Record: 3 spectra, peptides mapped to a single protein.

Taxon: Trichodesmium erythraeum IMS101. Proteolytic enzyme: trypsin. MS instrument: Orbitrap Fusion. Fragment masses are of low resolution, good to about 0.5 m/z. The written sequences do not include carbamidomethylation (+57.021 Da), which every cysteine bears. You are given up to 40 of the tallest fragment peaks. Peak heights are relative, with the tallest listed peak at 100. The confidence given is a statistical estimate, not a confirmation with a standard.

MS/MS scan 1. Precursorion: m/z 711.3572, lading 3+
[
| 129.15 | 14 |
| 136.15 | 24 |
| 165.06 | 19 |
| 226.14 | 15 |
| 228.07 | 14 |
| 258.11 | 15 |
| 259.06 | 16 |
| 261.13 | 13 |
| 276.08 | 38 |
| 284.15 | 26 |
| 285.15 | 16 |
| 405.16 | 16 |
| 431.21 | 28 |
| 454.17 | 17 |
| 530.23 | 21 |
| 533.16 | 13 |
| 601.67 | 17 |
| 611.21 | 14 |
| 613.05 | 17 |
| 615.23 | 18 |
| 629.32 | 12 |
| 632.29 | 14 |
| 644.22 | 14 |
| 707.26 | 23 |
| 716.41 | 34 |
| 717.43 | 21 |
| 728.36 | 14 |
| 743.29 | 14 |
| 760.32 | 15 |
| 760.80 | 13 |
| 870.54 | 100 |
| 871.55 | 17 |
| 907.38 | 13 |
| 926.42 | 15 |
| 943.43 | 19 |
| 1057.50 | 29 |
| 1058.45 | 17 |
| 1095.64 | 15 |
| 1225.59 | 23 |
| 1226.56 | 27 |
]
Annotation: b2-H2O (258.11), b2-NH3 (259.06), b2 (276.08), y2 (284.15), b3 (405.16), y3 (431.21), b7^2+ (454.17), y4 (530.23), b4 (533.16), b5-NH3 (615.23), y5 (629.32), b5 (632.29), y6 (716.41), b6-NH3 or b13-H2O^2+ (743.29), b6 (760.32), b7 (907.38), y8-NH3 (926.42), y8 (943.43), y9 (1057.50), y9 isotope (1058.45), y11 (1225.59)
Best match: FQEQVQM[Oxidation]PANNLSVVFHK [99%]

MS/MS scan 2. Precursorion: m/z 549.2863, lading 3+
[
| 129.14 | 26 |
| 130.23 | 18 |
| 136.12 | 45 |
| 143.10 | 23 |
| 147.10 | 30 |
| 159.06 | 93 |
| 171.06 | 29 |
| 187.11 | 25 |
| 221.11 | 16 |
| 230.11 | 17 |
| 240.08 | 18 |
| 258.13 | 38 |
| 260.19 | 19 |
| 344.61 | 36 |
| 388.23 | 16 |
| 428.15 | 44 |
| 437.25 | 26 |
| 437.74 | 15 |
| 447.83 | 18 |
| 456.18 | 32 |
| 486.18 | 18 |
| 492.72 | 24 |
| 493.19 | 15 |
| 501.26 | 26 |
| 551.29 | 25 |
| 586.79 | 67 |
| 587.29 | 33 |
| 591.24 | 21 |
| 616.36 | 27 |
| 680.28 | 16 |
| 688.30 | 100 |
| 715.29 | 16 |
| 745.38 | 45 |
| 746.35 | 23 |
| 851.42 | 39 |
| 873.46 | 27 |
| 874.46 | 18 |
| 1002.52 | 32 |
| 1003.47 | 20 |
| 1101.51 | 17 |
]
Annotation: y1-H2O (129.14), y1 (147.10), Imm-W (159.06), y2 (260.19), y3 (388.23), y7^2+ (437.25), b4-H2O (456.18), y8-H2O^2+ (492.72), y4 (501.26), y9^2+ (551.29), y10^2+ (586.79), y5 (616.36), y11^2+ (680.28), y12^2+ (715.29), y6 (745.38), y6 isotope (746.35), y7 (873.46), y7 isotope (874.46), y8 (1002.52), y8 isotope (1003.47), y9 (1101.51)
Best match: ESAWAVEKEDIQIK [99%]

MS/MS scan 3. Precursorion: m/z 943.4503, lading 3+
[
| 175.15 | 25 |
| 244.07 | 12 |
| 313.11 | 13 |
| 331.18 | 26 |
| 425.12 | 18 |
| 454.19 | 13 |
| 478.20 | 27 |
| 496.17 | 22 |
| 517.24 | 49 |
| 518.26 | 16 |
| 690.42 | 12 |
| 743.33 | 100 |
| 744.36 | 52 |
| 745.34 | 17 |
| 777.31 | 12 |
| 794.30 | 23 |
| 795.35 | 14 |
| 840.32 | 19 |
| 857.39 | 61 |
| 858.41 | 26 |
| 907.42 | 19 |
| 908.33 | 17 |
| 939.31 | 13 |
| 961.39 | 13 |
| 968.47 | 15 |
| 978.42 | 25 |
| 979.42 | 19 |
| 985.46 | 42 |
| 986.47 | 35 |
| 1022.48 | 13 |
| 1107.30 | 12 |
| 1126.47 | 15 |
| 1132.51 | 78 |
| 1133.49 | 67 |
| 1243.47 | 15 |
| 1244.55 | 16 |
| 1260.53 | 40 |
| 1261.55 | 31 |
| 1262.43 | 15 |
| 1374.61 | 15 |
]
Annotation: y1 (175.15), y3-H2O (313.11), y3 (331.18), b4 (425.12), b9^2+ (454.19), b5-H2O (478.20), b5 (496.17), y4 (517.24), y4 isotope (518.26), y6 (743.33), y6 isotope (744.36), b8-NH3 (777.31), b8 (794.30), b8 isotope (795.35), y7 (857.39), y7 isotope (858.41), b9 (907.42), y16^2+ or b10-NH3 (961.39), y8-NH3 (968.47), b10 (978.42), b10 isotope (979.42), y8 (985.46), y9 (1132.51), y9 isotope (1133.49), y10-NH3 (1243.47), y22-NH3^2+ or y22-H2O^2+ (1244.55), y10 (1260.53), y10 isotope (1261.55)
Best match: GEHTAPSNLAFDQSLQFQNPEWGVR [99%]

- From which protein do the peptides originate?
  SAM-dependent methyltransferase (Tery_4757, Q10VL3).

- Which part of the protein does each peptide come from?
  ESAWAVEKEDIQIK (93-106), GEHTAPSNLAFDQSLQFQNPEWGVR (149-173), FQEQVQMPANNLSVVFHK (189-206).

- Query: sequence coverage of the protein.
  The sequence coverage is 57 of 207 residues, equal to 28%.